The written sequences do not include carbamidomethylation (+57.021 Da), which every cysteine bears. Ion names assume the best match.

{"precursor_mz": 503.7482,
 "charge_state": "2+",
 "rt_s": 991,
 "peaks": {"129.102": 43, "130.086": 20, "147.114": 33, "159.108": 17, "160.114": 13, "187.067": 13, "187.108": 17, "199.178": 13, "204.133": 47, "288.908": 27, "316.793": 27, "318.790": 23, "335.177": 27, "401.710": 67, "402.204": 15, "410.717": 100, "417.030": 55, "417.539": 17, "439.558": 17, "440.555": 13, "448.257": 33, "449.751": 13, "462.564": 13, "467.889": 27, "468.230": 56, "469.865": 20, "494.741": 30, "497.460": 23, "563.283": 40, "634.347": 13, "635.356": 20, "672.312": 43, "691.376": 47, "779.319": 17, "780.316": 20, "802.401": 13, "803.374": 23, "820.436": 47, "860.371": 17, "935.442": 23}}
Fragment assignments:
y1 147.114
y2 204.133
y3 335.177
y4 448.257
y5 563.283
y6 691.376
y7 820.436
y7²⁺ 410.717
y8 935.442
y8²⁺ 468.230
b6 672.312
b7 803.374
b8 860.371
y1-H2O 129.102
y1-NH3 130.086
y2-NH3 187.108
y7-H2O 802.401
y7-H2O²⁺ 401.710
y7-NH3²⁺ 402.204
parent-H2O²⁺ 494.741
Possible peptides: {"ADEKDLMGK": "confident"}
Theoretical neutral mass: 1005.4801 Da | Share of listed intensity explained: 65% | Cleavages seen: 8 of 8 | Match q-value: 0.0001 | Residues whose order the peaks leave open: none

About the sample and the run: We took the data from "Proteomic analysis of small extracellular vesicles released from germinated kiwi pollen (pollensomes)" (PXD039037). Sample species: Actinidia chinensis. The sample: material: extracellular vesicles from pollen; treatment: germinated pollen; medium: germination medium (10% sucrose, boric acid, calcium nitrate). The proteins had been digested by trypsin. The instrument in this experiment was TripleTOF 6600.